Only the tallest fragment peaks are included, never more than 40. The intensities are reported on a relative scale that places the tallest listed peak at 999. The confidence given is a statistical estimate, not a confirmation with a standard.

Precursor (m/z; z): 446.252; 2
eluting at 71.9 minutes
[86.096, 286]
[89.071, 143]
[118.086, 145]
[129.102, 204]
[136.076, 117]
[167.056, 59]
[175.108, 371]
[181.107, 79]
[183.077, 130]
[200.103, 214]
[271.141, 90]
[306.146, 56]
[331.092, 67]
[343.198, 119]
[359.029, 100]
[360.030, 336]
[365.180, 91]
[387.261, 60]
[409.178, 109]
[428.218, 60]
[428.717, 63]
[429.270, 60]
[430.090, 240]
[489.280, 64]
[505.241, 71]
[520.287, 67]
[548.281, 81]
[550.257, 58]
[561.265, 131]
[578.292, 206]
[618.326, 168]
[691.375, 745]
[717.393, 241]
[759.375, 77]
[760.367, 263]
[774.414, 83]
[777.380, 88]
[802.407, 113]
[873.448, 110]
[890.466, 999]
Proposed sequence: AQAAYLVGV
Certainty: confident
Mods: none
Explained intensity: 30%
Bond coverage: 6 of 8
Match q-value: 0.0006
Order not shown by the fragments: A1-Q2, A4-Y5
Annotation:
y(1): 118.086
y(2): 175.108
y(4): 387.261
b(2): 200.103
b(3): 271.141
b(5): 505.241
b(6): 618.326
b(7): 717.393
b(8): 774.414
b(2)-NH3: 183.077
internal-AAY: 306.146
imm. L/I: 86.096
imm. Y: 136.076

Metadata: Sample from Homo sapiens. Sample details: run type: fraction series; strain: SK-N-MC expressing HLA-A*02:01; material: cells; health: Ewing sarcoma; treatment: untreated; extract: HLA class I peptides (bb7.2 immunoprecipitation); fraction: 10. Note that the peptides were measured with no protease digestion. MS instrument: Orbitrap Fusion.